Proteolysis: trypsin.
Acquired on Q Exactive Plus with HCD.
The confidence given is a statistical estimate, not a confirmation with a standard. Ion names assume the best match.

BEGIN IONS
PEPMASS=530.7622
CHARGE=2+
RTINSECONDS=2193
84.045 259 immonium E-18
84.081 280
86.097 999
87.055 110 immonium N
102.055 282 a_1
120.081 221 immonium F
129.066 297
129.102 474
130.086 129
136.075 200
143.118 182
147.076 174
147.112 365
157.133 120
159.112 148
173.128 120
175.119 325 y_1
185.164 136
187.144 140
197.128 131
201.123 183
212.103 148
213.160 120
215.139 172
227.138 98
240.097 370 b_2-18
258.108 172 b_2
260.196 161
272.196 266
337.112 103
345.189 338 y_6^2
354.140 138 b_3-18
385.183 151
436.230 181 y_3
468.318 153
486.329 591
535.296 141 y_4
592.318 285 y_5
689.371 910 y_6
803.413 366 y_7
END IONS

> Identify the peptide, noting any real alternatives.
1) EQNPGVNFR | very strong

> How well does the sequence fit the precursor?
The deviation from the calculated m/z of 530.7622 is +0.1 ppm.

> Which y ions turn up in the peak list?
y1, y3, y4, y5, y6 and y7.